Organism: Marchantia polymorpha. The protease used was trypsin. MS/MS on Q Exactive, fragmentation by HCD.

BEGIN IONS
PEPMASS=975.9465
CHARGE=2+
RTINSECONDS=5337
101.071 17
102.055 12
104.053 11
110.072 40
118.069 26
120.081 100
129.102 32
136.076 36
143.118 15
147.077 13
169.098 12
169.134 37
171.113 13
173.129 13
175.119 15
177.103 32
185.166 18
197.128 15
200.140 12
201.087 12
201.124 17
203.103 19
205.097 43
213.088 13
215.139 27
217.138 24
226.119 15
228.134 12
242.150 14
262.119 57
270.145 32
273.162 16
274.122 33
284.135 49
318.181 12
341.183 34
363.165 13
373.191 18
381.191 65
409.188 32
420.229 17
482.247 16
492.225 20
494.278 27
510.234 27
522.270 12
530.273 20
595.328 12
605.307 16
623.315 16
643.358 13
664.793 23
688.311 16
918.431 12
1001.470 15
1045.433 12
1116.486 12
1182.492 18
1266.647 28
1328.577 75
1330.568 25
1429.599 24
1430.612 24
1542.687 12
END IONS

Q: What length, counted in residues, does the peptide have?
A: 18 residues.

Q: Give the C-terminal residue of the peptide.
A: It is glutamine (Q).

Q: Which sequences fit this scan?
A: GFGFITPDDGGEDLFVHQ (confident, 99%)

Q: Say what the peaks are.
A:
ion	m/z
immonium F	120.081
y12	1328.577
a4	381.191
b3	262.119
y2	284.135
b2	205.097
immonium H	110.072
a2	177.103
b4	409.188
a5	494.278
int IT	215.139
y12++	664.793
y4	530.273
immonium Q	101.071
b6-H2O	605.307
b6	623.315
y9	1001.470
int IT-H2O	197.128
int PD	213.088
y1	147.077
y5	643.358
int GFI	318.181
b5	522.270
immonium E	102.055
a6	595.328